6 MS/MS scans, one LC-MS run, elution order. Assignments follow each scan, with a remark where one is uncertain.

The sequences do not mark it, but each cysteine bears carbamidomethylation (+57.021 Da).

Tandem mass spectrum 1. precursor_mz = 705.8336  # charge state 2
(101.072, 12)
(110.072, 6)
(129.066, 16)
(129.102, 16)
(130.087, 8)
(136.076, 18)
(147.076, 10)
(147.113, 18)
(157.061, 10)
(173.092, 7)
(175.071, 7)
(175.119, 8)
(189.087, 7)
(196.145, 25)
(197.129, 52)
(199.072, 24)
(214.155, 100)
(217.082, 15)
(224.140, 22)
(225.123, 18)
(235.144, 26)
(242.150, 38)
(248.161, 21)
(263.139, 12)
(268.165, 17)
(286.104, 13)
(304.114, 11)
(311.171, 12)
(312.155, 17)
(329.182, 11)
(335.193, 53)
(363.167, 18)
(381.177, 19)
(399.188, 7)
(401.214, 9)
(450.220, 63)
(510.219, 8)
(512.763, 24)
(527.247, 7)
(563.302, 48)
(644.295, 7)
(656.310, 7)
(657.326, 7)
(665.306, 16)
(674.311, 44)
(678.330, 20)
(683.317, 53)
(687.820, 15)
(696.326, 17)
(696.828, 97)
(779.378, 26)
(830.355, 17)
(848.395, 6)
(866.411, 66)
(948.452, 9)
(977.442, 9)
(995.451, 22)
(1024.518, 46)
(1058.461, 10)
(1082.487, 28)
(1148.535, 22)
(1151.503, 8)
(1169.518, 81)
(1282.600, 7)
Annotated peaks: {"175.12": "y1", "401.21": "y3", "657.33": "y5", "948.45": "y7", "1148.54": "y9", "263.14": "b2", "235.14": "a2", "696.83": "parent-H2O++", "101.07": "immonium Q", "136.08": "immonium Y"}
Candidate: YVAEYQQQPER (toss-up, 55%)

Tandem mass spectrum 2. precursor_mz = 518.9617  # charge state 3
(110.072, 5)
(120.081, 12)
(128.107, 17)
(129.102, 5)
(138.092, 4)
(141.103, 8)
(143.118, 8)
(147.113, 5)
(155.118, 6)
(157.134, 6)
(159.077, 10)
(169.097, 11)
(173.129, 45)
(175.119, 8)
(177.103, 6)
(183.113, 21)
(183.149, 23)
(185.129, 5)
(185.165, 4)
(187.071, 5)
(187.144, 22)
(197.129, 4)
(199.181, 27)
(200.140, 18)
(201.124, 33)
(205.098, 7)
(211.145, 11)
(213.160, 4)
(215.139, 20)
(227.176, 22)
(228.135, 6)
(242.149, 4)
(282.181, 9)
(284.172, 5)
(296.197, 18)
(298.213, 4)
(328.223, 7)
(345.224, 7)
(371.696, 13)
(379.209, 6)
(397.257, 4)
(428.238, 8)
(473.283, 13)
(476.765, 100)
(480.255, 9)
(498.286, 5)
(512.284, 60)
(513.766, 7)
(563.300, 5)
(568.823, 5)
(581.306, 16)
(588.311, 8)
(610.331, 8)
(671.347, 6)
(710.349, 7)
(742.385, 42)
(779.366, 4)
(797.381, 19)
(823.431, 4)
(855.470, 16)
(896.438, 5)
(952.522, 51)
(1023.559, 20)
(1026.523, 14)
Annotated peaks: none made
Candidate: none found

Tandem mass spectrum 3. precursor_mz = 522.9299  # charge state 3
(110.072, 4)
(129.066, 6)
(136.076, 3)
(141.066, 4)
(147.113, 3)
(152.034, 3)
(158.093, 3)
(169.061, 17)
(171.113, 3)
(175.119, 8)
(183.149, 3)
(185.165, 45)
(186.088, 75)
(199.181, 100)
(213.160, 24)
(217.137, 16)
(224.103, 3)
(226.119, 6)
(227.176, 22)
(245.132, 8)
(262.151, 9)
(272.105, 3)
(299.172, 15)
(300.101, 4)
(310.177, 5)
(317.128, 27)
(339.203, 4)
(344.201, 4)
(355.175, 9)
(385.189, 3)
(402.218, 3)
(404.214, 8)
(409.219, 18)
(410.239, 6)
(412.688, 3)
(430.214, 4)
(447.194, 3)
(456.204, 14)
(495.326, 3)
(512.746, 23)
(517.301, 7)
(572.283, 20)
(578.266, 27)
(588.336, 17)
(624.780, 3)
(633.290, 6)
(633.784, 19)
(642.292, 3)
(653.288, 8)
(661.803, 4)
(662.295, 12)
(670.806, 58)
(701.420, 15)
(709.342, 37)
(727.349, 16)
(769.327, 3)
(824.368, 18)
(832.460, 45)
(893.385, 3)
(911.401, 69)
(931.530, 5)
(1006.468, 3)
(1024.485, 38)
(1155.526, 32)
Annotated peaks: {"175.12": "y1", "262.15": "y2", "409.22": "y3", "572.28": "y4", "709.34": "y5", "355.18": "y5++", "824.37": "y6", "412.69": "y6++", "911.40": "y7", "456.20": "y7++", "1024.49": "y8", "512.75": "y8++", "1155.53": "y9", "578.27": "y9++", "642.29": "y10++", "670.81": "y11++", "727.35": "y12++", "227.18": "b2", "158.09": "y1-NH3", "893.39": "y7-H2O", "447.19": "y7-H2O++", "1006.47": "y8-H2O", "633.29": "y10-H2O++", "633.78": "y10-NH3++", "661.80": "y11-H2O++", "662.30": "y11-NH3++", "199.18": "a2", "171.11": "internal LG", "186.09": "internal GQ", "217.14": "internal ML-CO", "245.13": "internal ML", "299.17": "internal LGQ", "317.13": "internal GQM", "430.21": "internal LGQM", "110.07": "immonium H", "136.08": "immonium Y"}
Candidate: LLGQMLSDHYFSR (very likely, 90%)
Precursor mass error: +1.2 ppm | Matched intensity: 74% | Residues the ladder does not order: none
Probably co-isolated: LVMLALGAEK, charge 2, m/z 522.81; its peaks: y1 147.11, b2 213.16, b3 344.20, y4 404.21, y5 517.30, y6 588.34, y7 701.42, y8 832.46, y9 931.53

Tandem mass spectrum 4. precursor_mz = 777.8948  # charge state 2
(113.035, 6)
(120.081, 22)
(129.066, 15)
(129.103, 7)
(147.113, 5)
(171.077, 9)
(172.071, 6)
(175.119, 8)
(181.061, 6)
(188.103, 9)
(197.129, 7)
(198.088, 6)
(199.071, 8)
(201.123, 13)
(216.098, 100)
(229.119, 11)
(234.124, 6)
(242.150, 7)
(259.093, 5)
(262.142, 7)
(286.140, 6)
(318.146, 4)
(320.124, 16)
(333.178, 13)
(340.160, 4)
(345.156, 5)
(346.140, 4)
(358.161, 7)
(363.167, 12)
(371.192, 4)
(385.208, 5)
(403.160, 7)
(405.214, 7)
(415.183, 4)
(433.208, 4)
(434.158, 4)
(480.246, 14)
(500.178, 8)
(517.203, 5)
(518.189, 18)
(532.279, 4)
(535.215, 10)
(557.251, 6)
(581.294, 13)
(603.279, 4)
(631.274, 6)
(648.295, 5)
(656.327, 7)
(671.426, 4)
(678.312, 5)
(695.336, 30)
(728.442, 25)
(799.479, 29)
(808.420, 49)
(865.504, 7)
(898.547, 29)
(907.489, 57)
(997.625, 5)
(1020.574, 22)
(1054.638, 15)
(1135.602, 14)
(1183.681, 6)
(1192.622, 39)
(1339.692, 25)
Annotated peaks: none made
Candidate: unassigned

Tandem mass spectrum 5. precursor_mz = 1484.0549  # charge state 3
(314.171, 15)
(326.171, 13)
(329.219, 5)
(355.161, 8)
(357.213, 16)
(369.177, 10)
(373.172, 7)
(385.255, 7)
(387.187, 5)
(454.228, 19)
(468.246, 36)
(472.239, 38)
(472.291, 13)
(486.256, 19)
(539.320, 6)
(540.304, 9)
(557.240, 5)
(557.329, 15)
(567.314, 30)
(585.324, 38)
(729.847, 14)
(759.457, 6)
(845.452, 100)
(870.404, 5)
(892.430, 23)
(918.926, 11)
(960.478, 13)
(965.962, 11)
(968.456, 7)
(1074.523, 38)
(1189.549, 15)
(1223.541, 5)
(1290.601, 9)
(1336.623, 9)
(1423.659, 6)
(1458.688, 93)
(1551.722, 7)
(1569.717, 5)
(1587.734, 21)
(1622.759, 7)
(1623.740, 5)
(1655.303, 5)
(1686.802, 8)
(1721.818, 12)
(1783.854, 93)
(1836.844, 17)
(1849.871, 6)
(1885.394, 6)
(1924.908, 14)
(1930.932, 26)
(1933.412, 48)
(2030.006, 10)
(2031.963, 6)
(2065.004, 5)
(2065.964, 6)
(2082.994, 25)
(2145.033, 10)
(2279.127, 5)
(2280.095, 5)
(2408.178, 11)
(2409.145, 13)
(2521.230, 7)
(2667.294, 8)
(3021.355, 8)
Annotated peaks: none made
Candidate: unassigned

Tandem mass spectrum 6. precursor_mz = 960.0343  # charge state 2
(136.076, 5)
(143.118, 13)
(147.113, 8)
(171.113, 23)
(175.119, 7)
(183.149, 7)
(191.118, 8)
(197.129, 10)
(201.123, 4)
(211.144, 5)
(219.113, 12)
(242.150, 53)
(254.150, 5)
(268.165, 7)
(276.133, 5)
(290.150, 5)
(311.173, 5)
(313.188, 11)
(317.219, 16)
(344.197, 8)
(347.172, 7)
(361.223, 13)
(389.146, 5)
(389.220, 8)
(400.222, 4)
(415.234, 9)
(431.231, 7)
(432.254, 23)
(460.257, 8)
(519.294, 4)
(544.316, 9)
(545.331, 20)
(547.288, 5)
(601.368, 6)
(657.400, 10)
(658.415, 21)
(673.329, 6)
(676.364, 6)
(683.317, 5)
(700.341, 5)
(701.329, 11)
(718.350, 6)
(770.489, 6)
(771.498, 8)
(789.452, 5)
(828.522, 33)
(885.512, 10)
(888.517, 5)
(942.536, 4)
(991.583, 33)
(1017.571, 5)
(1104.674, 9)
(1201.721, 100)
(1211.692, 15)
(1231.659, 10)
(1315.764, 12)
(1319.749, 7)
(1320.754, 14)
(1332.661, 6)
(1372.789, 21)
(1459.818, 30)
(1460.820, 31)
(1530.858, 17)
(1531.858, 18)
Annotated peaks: none made
Candidate: no confident match
Part of the spectrum fits: GLAFASGNPIYGLIINGLK, charge 2, m/z 959.55; its peaks: y1 147.11, b2 171.11, b3 242.15, y3 317.22, b4 389.22, b5 460.26, b6 547.29, b8 718.35

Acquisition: The material is from Photorhabdus laumondii. The sample was digested using trypsin. Data acquired on Q Exactive.